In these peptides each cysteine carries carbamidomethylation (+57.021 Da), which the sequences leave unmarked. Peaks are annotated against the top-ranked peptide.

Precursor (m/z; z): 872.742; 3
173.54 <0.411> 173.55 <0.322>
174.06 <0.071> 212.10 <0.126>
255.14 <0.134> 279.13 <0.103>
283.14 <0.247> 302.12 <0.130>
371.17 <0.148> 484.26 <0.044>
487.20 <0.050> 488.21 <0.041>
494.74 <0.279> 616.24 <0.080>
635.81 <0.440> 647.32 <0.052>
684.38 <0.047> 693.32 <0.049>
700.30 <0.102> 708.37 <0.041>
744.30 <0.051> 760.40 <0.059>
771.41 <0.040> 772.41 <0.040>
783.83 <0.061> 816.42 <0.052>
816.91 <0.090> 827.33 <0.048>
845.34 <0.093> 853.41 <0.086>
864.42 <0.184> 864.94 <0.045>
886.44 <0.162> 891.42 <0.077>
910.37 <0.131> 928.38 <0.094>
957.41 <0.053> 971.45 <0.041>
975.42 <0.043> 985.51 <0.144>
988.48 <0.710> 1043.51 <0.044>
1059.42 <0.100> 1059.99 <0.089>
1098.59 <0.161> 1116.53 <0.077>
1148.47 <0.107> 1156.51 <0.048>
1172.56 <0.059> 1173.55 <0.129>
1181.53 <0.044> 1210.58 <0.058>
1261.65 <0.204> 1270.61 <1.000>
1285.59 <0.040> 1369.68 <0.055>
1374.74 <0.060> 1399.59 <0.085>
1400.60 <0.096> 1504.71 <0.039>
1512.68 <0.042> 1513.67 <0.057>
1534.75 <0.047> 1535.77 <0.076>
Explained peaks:
891.42  y8+
988.48  y9+
494.74  y9++
1116.53  y11+
1173.55  y12+
1270.61  y13+
635.81  y13++
1369.68  y14+
886.44  y18++
174.06  b1+
302.12  b2+
487.20  b4+
616.24  b5+
744.30  b6+
845.34  b7+
1148.47  b10+
971.45  y9-NH3+
827.33  b7-H2O+
928.38  b8-H2O+
1059.42  b9-H2O+
212.10  internal PGG
283.14  internal PGGA
Sequences that fit:
1) [Acetyl]-MQGQEQTTMAVVPGGAPPSENSVMK [99%]
Modifications: acetylation on the N-terminus
Theoretical neutral mass: 2615.2030 Da
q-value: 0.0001
Organism: Mus musculus
Precursor neutral mass: 2615.204 Da
Order not fixed by the main ion series: G3-Q4, T8-A10, G15-A16, P18-K25

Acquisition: Organism: Mus musculus. Conditions of this sample: material: macrophage protein extract; treatment: LPS stimulation overnight; dose: 500 ng/ml LPS; extract: immunoprecipitation with biotinylated monoclonal antibody. The protease here was trypsin. Instrument used: Orbitrap Fusion Lumos. Fragmentation used: HCD.